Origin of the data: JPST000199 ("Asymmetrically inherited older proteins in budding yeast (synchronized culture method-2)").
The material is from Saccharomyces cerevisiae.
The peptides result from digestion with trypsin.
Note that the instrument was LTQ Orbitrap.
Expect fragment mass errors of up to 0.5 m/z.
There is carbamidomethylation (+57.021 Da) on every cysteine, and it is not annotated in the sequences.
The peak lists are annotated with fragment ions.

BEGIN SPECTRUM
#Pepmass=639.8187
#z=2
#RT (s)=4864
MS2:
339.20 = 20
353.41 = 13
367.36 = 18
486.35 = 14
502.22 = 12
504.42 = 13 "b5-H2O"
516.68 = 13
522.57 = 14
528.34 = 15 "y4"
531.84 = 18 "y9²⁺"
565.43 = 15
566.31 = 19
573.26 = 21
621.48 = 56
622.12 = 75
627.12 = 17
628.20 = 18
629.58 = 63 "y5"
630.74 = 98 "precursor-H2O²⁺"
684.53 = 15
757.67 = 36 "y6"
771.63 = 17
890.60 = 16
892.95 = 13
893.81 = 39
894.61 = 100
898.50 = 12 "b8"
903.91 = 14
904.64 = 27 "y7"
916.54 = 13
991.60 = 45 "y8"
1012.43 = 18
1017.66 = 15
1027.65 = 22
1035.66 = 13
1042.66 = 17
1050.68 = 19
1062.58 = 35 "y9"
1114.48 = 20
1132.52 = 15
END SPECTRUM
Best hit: DTASFQTFLDK(+6)
Estimated confidence: high
PTMs: a heavy SILAC label on K11
Calculated monoisotopic mass: 1277.6235 Da
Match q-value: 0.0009
Taxon: Saccharomyces cerevisiae
Observed mass: 1277.623 Da
Order taken from the database: D1-T2, L9-K11